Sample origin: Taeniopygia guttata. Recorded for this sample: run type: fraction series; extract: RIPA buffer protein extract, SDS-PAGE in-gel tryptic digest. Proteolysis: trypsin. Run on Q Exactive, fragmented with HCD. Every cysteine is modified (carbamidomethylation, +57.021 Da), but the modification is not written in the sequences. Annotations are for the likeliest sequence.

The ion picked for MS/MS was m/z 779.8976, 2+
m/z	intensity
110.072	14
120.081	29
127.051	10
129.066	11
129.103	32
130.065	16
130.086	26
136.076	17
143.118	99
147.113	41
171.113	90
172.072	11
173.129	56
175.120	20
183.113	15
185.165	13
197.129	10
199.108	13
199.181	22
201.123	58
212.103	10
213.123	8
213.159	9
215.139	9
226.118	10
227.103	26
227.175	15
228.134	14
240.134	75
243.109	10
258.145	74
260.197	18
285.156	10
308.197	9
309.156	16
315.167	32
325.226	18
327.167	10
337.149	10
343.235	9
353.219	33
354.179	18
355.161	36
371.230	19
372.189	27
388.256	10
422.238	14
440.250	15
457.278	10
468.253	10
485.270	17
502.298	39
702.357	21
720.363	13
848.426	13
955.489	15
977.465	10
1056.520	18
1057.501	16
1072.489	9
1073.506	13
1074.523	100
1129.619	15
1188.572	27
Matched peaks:
y1-H2O 129.103
y1-NH3 130.086
a2 143.118
y1 147.113
b2 171.113
int IS-CO 173.129
int IS-H2O 183.113
int PE-CO 199.108
int IS 201.123
int NP 212.103
int PE 227.103
int LN 228.134
b3-H2O 240.134
int NQ 243.109
b3 258.145
y2 260.197
int SLN 315.167
int PEQ-H2O 337.149
a4 343.235
b4-H2O 353.219
int PEQ 355.161
b4 371.230
y3 388.256
a5 457.278
b5 485.270
y4 502.298
y5 720.363
y6 848.426
y7 977.465
y8-H2O 1056.520
b9 1057.501
y8 1074.523
y9 1188.572
Interpretation: GISLNPEQW(diox)NQLK, 90%
Chemical formula: C68H107N19O23
Calculated monoisotopic mass: 1557.7787 Da
Mass error: +1.2 ppm
Intensity explained: 71%
Residues whose order the peaks leave open: G1-I2